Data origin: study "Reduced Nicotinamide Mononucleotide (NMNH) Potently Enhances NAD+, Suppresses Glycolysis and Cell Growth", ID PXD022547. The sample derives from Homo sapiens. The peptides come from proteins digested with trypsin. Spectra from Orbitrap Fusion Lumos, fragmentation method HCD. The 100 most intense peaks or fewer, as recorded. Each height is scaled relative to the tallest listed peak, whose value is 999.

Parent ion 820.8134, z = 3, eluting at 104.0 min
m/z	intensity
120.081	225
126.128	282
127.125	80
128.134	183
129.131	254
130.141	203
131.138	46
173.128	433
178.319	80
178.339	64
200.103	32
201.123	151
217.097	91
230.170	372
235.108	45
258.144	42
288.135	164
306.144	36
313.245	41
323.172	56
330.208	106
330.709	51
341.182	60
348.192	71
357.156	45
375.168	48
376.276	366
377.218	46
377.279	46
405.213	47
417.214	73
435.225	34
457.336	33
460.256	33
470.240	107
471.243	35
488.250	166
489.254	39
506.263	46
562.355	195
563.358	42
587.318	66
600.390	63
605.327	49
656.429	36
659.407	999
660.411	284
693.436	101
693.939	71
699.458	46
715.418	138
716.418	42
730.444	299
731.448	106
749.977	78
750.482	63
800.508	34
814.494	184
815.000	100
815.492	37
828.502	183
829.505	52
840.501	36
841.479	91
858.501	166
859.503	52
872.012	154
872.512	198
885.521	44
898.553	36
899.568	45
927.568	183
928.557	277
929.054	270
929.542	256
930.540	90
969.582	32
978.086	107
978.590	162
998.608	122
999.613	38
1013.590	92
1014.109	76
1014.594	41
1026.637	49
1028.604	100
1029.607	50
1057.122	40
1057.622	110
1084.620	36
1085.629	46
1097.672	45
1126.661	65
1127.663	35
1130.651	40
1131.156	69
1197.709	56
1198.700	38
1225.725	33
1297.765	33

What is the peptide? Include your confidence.
SIFSAVLDELK[+229.1629]VAQAPWK[+229.1629]
Reliability: 0.99

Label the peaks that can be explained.
y1 at 376.276, y2 at 562.355, y3 at 659.407, y3^2+ at 330.208, y4 at 730.444, y5 at 858.501, y6 at 929.542, y7 at 1028.604, y8^2+ at 693.436, y9^2+ at 749.977, y10^2+ at 814.494, y11^2+ at 872.012, y12^2+ at 928.557, y13^2+ at 978.086, y15^2+ at 1057.122, y16^2+ at 1130.651, b2 at 201.123, b3 at 348.192, b4 at 435.225, b5 at 506.263, b6 at 605.327, y5-17 at 841.479, y13-17^2+ at 969.582, b4-18 at 417.214, b5-18 at 488.250, b6-18 at 587.318, a2 at 173.128, AQ internal at 200.103, FS-18 internal at 217.097, FS internal at 235.108, SAV internal at 258.144, FSA-18 internal at 288.135, FSA internal at 306.144, FSAV internal at 405.213, K[+229.1629]V internal at 457.336, LDEL internal at 471.243, ELK[+229.1629] internal at 600.390, K[+229.1629]VAQ internal at 656.429, ELK[+229.1629]V internal at 699.458, DELK[+229.1629] internal at 715.418, F immonium at 120.081, cleaved tag at 230.170, reporter at 126.128, reporter at 127.125, reporter at 128.134, reporter at 129.131, reporter at 130.141, reporter at 131.138, y3^2+ M+1 at 330.709, y1 M+1 at 377.279, b5-18 M+1 at 489.254, y2 M+1 at 563.358, y3 M+1 at 660.411, y8^2+ M+1 at 693.939, DELK[+229.1629] internal M+1 at 716.418, y4 M+1 at 731.448, y9^2+ M+1 at 750.482, y10^2+ M+1 at 815.000, y5 M+1 at 859.503, y11^2+ M+1 at 872.512, y12^2+ M+1 at 929.054, y6 M+1 at 930.540, y13^2+ M+1 at 978.590, y7 M+1 at 1029.607, y16^2+ M+1 at 1131.156